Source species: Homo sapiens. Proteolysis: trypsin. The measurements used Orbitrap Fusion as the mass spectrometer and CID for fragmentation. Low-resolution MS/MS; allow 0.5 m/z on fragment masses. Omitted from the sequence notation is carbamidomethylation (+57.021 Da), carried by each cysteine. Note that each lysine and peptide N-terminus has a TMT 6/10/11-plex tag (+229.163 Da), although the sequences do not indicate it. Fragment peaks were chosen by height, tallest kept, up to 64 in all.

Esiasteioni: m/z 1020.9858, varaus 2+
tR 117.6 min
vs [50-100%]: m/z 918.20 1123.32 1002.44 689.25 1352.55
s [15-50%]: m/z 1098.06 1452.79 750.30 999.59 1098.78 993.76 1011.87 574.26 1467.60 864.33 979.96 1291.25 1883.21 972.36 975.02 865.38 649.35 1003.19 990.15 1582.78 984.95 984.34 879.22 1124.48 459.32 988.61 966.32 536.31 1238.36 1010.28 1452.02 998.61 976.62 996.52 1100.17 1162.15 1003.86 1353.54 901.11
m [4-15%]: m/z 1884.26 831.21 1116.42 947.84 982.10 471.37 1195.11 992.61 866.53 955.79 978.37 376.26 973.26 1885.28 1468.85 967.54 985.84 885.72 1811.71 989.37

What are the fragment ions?
y1 (376.26); y2 (536.31); y3 (649.35); y4 (750.30); y5 (879.22); y6 (1010.28); y7 (1123.32); y8 (1238.36); y9 (1352.55); y10 (1467.60); y11 (1582.78); b2 (459.32); b3 (574.26); b4 (689.25); b6 (918.20); b8 (1162.15); b9 (1291.25); b6-17 (901.11); precursor-18^2+ (1011.87); y7 13C (1124.48); y9 13C (1353.54)

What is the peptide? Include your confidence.
NDDDNDIMETLCK (very high)